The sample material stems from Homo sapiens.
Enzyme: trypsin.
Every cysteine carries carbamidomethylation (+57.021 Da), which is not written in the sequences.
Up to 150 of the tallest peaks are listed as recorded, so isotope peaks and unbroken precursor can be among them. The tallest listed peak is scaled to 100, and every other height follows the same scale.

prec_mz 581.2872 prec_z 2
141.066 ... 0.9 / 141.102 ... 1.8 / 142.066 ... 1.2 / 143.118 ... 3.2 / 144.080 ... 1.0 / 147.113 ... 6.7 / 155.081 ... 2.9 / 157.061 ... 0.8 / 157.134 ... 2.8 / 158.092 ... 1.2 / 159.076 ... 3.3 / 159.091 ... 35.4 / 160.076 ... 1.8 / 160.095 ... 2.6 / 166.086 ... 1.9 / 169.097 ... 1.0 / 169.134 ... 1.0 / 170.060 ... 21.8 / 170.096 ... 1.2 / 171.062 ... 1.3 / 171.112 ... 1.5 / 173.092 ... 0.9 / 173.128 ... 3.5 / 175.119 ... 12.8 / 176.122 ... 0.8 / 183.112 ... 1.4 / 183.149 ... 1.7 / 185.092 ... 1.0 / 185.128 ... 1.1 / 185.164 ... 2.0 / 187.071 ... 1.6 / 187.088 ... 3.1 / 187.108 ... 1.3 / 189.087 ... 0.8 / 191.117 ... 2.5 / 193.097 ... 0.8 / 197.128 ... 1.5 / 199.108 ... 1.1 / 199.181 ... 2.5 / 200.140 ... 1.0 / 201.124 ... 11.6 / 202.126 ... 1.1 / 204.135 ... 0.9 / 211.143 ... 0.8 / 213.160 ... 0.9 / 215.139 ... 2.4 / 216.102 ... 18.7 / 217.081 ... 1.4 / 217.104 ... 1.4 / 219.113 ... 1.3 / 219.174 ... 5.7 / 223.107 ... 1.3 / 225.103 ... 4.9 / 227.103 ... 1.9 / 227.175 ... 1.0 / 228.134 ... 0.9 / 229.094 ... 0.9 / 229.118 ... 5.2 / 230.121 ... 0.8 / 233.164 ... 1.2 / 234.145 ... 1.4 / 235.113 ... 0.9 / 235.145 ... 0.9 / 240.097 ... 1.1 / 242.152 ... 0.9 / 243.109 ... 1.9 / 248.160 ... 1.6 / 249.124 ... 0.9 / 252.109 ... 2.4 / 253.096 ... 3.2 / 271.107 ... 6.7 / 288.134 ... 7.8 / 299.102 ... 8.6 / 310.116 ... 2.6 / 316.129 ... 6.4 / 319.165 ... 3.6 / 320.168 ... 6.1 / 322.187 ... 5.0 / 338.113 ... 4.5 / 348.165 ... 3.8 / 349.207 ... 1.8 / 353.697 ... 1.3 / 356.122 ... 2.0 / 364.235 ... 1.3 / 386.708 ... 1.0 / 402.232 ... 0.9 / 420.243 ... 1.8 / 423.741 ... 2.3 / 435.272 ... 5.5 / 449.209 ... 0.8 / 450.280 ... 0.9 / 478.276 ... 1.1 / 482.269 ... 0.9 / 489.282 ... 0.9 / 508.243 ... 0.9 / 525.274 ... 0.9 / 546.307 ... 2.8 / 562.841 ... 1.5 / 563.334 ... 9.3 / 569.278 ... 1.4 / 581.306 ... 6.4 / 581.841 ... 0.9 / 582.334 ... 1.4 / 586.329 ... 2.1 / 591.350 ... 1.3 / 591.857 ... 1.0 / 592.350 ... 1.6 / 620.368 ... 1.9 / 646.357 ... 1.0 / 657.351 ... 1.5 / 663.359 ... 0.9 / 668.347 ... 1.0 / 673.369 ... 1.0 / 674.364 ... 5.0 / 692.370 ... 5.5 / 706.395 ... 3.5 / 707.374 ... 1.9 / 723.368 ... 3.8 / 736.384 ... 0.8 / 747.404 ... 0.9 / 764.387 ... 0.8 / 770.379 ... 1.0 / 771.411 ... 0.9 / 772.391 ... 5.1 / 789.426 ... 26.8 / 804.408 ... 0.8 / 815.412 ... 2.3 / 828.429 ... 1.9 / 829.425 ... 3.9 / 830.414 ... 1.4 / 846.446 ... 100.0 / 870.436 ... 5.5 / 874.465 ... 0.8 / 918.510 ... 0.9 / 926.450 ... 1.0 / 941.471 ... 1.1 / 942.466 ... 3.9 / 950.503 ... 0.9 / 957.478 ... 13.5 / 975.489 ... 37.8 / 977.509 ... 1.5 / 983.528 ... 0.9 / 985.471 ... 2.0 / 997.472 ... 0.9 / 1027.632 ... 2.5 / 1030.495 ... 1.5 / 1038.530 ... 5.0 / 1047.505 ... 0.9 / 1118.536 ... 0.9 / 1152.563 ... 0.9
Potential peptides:
  WEGPEQLFR (0.99)
Theoretical neutral mass: 1160.5615 Da
Precursor error: -1.4 ppm
Intensity explained: 52%
Backbone bonds with an ion: 8 of 8
Stretches of unproven order: none
Peak assignments:
  846.45 y7
  975.49 y8
  159.09 imm W
  789.43 y6
  957.48 y8-H2O
  175.12 y1
  563.33 y4
  288.13 a2
  316.13 b2
  435.27 y3
  692.37 y5
  772.39 y6-NH3
  322.19 y2
  674.36 y5-H2O
  829.43 y7-NH3
  159.08 internal EG-CO
  155.08 internal GP
  546.31 y4-NH3
  160.10 imm W M+1
  227.10 internal PE
  828.43 y7-H2O
  187.07 internal EG
  158.09 y1-NH3
  199.11 internal PE-CO
  242.15 internal QL
  771.41 y6-H2O
  176.12 y1 M+1